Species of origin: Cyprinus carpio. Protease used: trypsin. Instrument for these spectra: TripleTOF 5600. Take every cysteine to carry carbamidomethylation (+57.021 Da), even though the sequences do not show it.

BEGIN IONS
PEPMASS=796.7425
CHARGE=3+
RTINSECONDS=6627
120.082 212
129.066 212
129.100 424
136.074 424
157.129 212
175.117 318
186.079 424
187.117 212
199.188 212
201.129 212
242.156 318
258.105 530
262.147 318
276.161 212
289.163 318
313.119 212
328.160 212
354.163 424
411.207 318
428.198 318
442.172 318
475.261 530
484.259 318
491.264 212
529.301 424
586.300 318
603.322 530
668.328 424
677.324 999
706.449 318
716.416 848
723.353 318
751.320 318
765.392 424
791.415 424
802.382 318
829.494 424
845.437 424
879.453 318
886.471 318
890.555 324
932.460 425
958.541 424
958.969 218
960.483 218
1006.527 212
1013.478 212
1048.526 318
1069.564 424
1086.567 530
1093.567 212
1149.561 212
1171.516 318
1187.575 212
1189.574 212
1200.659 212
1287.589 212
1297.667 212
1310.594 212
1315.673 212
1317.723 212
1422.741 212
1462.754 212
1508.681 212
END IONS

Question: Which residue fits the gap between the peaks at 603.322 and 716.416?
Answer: The peaks are 113.094 apart, matching leucine or isoleucine (L/I) with residue mass 113.084.

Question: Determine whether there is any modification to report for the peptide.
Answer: Yes. Mods: oxidation on M1.

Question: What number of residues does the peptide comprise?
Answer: The peptide has 21 residues.

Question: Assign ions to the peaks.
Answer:
- y1 +R, 175.12
- y2 +N, 289.16
- y4 +SV, 475.26
- y5 +Q, 603.32
- y6 +L, 716.42
- y7 +L, 829.49
- y8 +E, 958.54
- y17^2, 1006.53
- b9, 932.46
- b11 +QE, 1189.57
- y5-NH3, 586.30
- y9-NH3, 1069.56

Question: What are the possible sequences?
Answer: M[Oxidation]TAGLNQTVQELQELLQSVNR
Conf.: very high

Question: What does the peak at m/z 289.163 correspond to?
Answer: The m/z 289.163 peak is y2, meaning the last 2 residues (NR), charge 1+.

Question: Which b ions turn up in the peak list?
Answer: b9 and b11.

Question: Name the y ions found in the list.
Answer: y1, y2, y4, y5, y6, y7, y8 and y17.